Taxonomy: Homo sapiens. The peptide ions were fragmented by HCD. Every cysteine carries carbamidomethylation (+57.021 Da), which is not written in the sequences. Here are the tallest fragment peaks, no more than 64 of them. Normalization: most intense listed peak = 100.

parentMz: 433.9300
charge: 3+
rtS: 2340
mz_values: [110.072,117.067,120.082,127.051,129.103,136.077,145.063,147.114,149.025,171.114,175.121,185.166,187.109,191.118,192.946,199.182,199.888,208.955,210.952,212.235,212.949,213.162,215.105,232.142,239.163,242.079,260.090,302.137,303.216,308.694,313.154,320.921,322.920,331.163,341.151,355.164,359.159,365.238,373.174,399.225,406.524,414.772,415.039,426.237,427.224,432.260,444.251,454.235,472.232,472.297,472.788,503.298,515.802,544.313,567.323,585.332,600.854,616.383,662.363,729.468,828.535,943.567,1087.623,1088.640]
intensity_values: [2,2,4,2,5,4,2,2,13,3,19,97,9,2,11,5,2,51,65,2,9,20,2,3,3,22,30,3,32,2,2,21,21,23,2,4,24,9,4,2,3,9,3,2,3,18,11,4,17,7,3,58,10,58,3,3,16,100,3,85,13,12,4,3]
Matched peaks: int. GS-CO (117.067) | int. GS-H2O (127.051) | int. GS (145.063) | int. IG (171.114) | y1 (175.121) | a2 (185.166) | int. DV-CO (187.109) | b2 (213.162) | int. DV (215.105) | int. GSD-H2O (242.079) | int. GSD (260.090) | int. SDV (302.137) | y2 (303.216) | y5²⁺ (308.694) | int. GSDV (359.159) | y6²⁺ (365.238) | int. IGSD (373.174) | y7²⁺ (414.772) | y3 (432.260) | b5-H2O (454.235) | y4 (503.298) | y9²⁺ (515.802) | y10²⁺ (544.313) | y11²⁺ (600.854) | y5 (616.383) | y6 (729.468) | y7 (828.535) | y8 (943.567) | y10 (1087.623)
Leading candidate: VIGSDVLLAEKR
Estimated probability: 99%
Modified residues: none
Chemical formula: C57H102N16O18
Calculated monoisotopic mass: 1298.7558 Da
Precursor mass error: +9.5 ppm
Share of listed intensity explained: 68%
Bonds covered: 11 of 11
Protein match: TBC1 domain family member 25 (TBC1D25, Q3MII6)
Residues: 144-155
Protein's organism: Homo sapiens